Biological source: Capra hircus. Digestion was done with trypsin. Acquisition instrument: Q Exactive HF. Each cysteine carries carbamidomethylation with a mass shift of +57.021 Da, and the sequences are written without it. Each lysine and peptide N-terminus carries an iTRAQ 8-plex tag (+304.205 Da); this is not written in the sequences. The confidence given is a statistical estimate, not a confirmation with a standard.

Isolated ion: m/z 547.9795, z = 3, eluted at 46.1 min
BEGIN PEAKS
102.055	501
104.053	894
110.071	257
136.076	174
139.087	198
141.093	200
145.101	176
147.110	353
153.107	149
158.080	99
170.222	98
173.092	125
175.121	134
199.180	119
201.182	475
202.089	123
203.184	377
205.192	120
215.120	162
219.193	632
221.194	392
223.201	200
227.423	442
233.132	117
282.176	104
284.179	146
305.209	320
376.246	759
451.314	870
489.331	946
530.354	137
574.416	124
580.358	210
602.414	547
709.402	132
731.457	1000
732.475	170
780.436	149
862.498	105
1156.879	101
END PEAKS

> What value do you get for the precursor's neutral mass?
Multiplying (m/z − 1.00728) by 3 gives a neutral mass of 1640.917 Da.

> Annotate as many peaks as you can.
y1 at 451.314, y2 at 580.358, y3 at 709.402, y4 at 780.436, b1 at 376.246, b2 at 489.331, b3 at 602.414, b4 at 731.457, b5 at 862.498, a3 at 574.416, Imm-E at 102.055, Imm-M at 104.053, intact tag at 305.209

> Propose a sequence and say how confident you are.
ALLEMAEEK, probability 99%

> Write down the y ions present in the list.
y1, y2, y3 and y4.

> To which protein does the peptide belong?
Taxilin alpha (TXLNA, A0A452G8A3), residues 446 to 454; number of other genes with the same peptide: 2.

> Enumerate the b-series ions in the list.
b1, b2, b3, b4 and b5.

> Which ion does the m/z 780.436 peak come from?
It is y4 at m/z 780.436: the last 4 residues (AEEK), charge 1+.